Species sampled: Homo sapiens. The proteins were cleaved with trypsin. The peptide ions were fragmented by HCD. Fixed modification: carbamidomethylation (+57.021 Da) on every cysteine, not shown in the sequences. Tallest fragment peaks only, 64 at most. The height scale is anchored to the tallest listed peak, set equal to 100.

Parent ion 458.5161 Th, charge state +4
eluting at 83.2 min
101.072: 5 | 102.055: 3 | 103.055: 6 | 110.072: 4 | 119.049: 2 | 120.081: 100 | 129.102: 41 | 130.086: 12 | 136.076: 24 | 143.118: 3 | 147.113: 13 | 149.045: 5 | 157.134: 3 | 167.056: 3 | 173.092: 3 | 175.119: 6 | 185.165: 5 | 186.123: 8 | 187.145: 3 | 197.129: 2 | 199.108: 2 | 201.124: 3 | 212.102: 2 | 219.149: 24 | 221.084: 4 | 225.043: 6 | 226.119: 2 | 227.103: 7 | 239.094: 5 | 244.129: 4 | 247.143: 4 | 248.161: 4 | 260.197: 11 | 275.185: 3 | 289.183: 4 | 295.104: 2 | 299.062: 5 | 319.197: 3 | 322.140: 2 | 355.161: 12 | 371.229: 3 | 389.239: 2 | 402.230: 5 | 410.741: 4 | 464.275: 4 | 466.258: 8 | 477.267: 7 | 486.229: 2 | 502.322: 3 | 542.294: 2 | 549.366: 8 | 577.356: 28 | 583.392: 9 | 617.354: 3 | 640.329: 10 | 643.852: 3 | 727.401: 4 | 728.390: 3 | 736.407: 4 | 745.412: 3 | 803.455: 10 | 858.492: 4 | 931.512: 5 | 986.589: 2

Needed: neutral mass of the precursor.
M = (m/z − 1.00728) × 4 = 1830.035 Da.

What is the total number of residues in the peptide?
Length: 16 residues.

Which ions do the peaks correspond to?
147.113 y1 +K
260.197 y2 +L
389.239 y3 +E
502.322 y4 +L
617.354 y5 +D
745.412 y6 +Q
858.492 y7 +L
986.589 y8 +K
643.852 y11++ +NGE
736.407 y13++ +GK
247.143 b2 +FV
129.102 y1-H2O
130.086 y1-NH3
371.229 y3-H2O
727.401 y6-H2O
728.390 y6-NH3
219.149 a2
101.072 imm(Q)
102.055 imm(E)
120.081 imm(F)

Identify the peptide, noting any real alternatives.
FVIGKNGEKLQDLELK
Match probability: 99%
Other contenders: none

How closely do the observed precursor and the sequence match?
Taking 458.5136 as the calculated m/z, the error equals +5.6 ppm.

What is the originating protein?
Vigilin (HDLBP, Q00341), residues 164 to 179.